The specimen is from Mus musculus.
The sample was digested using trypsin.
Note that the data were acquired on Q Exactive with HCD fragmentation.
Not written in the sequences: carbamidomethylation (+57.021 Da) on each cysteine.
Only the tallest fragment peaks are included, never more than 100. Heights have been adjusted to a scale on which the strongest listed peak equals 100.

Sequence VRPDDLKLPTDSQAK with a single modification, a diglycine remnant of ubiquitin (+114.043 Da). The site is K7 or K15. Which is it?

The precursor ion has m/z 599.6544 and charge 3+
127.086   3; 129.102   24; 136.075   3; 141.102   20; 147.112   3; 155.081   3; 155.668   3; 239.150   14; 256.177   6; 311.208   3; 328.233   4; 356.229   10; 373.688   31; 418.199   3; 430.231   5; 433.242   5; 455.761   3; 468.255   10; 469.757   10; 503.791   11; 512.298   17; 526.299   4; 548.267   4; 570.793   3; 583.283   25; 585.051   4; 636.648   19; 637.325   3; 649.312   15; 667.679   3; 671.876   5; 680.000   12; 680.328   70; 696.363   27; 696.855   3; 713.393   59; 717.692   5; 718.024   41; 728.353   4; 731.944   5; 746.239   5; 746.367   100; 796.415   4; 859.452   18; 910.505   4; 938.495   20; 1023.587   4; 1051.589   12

Modified at K7: VRPDDLK[GG]LPTDSQAK. Ion(s) y7²⁺ at 373.688, y7 at 746.367 and b7 at 938.495: match for K7, no match for K15.

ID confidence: 99%
Assigned peaks: 746.367 is y7; 373.688 is y7²⁺; 696.363 is b6; 583.283 is b5; 129.102 is y1-H2O; 938.495 is b7; 859.452 is y8; 649.312 is y6; 239.150 is b2-NH3; 1051.589 is b8; 469.757 is b7²⁺; 468.255 is b4; 356.229 is int LK[GG]; 256.177 is b2; 433.242 is y4; 430.231 is y8²⁺; 728.353 is y7-H2O; 1023.587 is a8; 328.233 is int LK[GG]-CO; 910.505 is a7; 526.299 is b8²⁺; 796.415 is int PDDLK[GG]L; 548.267 is y5; 147.112 is y1